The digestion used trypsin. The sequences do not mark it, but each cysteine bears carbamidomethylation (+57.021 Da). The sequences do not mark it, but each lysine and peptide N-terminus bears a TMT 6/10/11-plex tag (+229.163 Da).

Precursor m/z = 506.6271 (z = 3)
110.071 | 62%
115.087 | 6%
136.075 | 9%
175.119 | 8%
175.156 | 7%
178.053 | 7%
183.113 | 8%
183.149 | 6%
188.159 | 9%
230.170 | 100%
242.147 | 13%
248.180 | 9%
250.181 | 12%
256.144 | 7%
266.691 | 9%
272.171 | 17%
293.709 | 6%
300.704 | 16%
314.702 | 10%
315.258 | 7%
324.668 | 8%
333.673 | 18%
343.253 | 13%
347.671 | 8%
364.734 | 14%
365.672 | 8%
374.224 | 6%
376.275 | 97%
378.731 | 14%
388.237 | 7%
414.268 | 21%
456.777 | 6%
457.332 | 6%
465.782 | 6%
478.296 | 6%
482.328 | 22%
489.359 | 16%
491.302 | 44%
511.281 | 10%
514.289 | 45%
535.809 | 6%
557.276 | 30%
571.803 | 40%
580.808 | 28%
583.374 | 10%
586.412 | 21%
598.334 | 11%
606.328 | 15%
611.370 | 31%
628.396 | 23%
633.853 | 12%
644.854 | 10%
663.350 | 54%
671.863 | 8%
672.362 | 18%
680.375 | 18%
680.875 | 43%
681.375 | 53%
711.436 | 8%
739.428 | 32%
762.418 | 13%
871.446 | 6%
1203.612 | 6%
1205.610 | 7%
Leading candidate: IREQVGDDK
Assignment confidence: confident, 99%
PTMs: only the fixed ones | Calculated mass: 1516.8615 Da | Precursor error: -1.3 ppm | Share of listed intensity explained: 48% | Backbone bonds with an ion: 8 of 8 | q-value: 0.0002 | Observed mass: 1516.859 Da | Order not shown by the fragments: none
Assigned peaks: {"230.170": "whole tag", "376.275": "y1", "663.350": "y4", "514.289": "b7²⁺", "491.302": "y2", "571.803": "b8²⁺", "739.428": "b4-NH3", "611.370": "b3-NH3", "628.396": "b3", "482.328": "b2-NH3", "606.328": "y3", "378.731": "b4²⁺", "343.253": "b1", "762.418": "y5", "250.181": "b2²⁺", "314.702": "b3²⁺", "315.258": "a1", "456.777": "b6²⁺"}